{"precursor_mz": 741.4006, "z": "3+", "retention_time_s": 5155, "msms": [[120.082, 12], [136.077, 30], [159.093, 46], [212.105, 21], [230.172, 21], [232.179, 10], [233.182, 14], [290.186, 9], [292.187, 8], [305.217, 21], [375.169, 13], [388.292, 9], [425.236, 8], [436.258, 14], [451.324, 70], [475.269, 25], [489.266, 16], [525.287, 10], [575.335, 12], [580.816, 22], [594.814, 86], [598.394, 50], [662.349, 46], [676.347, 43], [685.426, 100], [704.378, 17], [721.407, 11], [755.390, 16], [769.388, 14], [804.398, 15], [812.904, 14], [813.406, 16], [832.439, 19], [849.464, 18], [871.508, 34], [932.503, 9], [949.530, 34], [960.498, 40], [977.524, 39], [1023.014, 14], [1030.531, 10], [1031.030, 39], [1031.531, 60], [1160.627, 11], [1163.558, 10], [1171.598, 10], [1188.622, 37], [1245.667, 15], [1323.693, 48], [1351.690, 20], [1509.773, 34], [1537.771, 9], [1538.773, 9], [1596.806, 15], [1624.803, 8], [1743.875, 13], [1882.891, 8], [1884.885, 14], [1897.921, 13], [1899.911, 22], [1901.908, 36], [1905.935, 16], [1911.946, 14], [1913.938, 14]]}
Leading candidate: [+304.2071]-MREQQPNYWSFK[+304.2071]
Confidence: high, 99%
PTMs: a TMTpro tag on the N-terminus and a TMTpro tag on K12; Formula: C89[13C]14H154N22[15N]4O26S; Calculated mass: 2221.1599 Da; Cleavages seen: 9 of 11; Protein: SRC kinase signaling inhibitor 1 (Srcin1, A0A571BG39); Position in protein: 105-116; Protein's organism: Mus musculus; Measured neutral mass: 2221.180 Da; Residues the ladder does not order: R2-E3, P6-N7
Explained peaks: [(120.08, "imm F"), (136.08, "imm Y"), (159.09, "imm W"), (212.11, "PN internal"), (305.22, "whole tag"), (375.17, "PNY internal"), (425.24, "b(4)++"), (436.26, "b(1)"), (451.32, "y(1)"), (489.27, "b(5)++"), (575.34, "b(2)-NH3"), (594.81, "b(7)++"), (598.39, "y(2)"), (676.35, "b(8)++"), (685.43, "y(3)"), (704.38, "b(3)-NH3"), (721.41, "b(3)"), (769.39, "b(9)++"), (804.40, "b(10)-NH3++"), (812.90, "b(10)++"), (813.41, "b(10)++ 13C"), (832.44, "b(4)-NH3"), (849.46, "b(4)"), (871.51, "y(4)"), (949.53, "a(5)"), (960.50, "b(5)-NH3"), (977.52, "b(5)"), (1160.63, "a(7)"), (1171.60, "b(7)-NH3"), (1188.62, "b(7)"), (1245.67, "y(7)"), (1323.69, "a(8)"), (1351.69, "b(8)"), (1509.77, "a(9)"), (1537.77, "b(9)"), (1538.77, "b(9) 13C"), (1596.81, "a(10)"), (1624.80, "b(10)")]

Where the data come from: Sample organism: Mus musculus. Sample details: run type: fraction series; material: neocortex; fraction: basic pH fraction 20. The protein sample was treated with trypsin for digestion. Run on Orbitrap Exploris 480, fragmented with HCD.